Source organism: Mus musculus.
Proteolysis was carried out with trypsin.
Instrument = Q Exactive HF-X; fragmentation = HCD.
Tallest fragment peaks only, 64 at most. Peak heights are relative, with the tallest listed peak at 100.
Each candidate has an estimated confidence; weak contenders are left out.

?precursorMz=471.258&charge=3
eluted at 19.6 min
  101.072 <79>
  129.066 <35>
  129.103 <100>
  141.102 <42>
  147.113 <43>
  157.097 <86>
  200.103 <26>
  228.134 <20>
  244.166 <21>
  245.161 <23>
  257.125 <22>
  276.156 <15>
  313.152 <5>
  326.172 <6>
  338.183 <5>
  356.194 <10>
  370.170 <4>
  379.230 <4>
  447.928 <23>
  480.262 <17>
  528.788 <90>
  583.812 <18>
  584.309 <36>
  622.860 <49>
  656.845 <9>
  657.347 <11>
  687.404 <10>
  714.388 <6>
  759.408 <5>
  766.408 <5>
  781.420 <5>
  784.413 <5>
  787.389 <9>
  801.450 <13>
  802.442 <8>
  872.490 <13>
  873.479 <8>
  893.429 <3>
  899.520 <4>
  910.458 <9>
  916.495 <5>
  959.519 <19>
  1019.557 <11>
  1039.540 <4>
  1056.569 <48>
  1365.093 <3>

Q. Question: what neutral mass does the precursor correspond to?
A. That works out to 1410.752 Da: (m/z − 1.00728) × 3.

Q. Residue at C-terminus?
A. K, that is, lysine.

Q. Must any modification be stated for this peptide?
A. Nope.

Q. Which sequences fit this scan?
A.
* VGAQPSANSKPVEK	confident, 99%

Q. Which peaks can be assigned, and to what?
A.
147.113  y1
276.156  y2
687.404  y6
801.450  y7
872.490  y8
959.519  y9
480.262  y9(2+)
1056.569  y10
528.788  y10(2+)
656.845  y13(2+)
157.097  b2
228.134  b3
356.194  b4
1039.540  y10-17
583.812  y11-18(2+)
584.309  y11-17(2+)
338.183  b4-18
129.103  a2
129.066  int. GA
200.103  int. AQ
257.125  int. GAQ
313.152  int. QPS
326.172  int. PVE
370.170  int. PSAN
101.072  immonium Q
657.347  y13(2+) 13C

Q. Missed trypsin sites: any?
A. No.

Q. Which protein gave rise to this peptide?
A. Zinc finger protein 516 (Znf516, Q7TSH3), residues 932 to 945.

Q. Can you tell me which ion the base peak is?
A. The annotation at m/z 129.103 is a2, which stands for the first 2 residues (VG), charge 1+, minus CO.